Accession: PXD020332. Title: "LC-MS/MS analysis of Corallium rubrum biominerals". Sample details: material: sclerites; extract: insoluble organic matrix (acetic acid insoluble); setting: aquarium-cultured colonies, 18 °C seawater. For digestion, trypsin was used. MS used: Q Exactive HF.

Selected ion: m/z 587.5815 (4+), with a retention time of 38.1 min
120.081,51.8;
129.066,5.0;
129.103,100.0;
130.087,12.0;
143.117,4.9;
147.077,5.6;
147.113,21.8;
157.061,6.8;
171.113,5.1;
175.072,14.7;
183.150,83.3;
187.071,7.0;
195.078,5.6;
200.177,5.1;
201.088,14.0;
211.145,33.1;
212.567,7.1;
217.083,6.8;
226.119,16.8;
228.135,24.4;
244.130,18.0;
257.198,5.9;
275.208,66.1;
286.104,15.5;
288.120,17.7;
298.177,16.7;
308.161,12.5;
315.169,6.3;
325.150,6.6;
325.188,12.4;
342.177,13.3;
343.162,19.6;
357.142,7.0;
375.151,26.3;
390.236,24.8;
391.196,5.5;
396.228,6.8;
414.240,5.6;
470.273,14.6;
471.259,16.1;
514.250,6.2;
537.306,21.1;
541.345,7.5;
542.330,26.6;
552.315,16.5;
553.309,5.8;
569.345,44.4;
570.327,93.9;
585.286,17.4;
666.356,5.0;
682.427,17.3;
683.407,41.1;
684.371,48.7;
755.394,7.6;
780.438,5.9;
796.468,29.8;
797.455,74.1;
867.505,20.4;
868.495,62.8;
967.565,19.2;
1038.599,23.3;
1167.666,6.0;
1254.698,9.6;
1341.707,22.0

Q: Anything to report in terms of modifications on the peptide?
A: Yes, modified as follows: deamidation on N20.

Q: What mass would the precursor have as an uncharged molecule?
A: Subtract 1.00728 from the m/z and multiply the result by 4: 2346.297 Da.

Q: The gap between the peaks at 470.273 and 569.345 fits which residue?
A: Subtraction gives 99.072, which matches the residue mass of valine (V) (99.068).

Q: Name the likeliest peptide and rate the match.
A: KVGQGVINPLSSEAVALFFN(deam)KK
Chance of being right: 0.99

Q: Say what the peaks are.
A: 129.103 (y1-H2O); 797.455 (y6); 275.208 (y2); 868.495 (y7); 120.081 (imm. F); 684.371 (y5); 569.345 (b6); 211.145 (b2-NH3); 796.468 (b8); 375.151 (int. SSEA); 390.236 (y3); 228.135 (int. IN); 1038.599 (y9); 1341.707 (y12); 147.113 (y1); 537.306 (y4); 967.565 (y8); 244.130 (int. N(deam)K); 288.120 (int. SEA); 585.286 (int. PLSSEA); 682.427 (b7); 298.177 (int. PLS); 552.315 (b6-NH3); 175.072 (int. SS); 470.273 (b5); 201.088 (int. EA); 342.177 (int. VGQG); 325.188 (int. INP); 130.087 (y1-NH3); 541.345 (a6); 396.228 (b4-NH3); 157.061 (int. SS-H2O); 217.083 (int. SE); 514.250 (int. PLSSE); 257.198 (a3); 780.438 (y6-NH3); 147.077 (int. SS-CO); 391.196 (int. FN(deam)K); 171.113 (int. AV); 200.177 (a2); 143.117 (int. AV-CO)

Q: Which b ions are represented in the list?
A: b5, b6, b7 and b8.

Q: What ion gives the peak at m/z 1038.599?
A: That peak, m/z 1038.599, is y9: the last 9 residues (AVALFFNKK), charge 1+.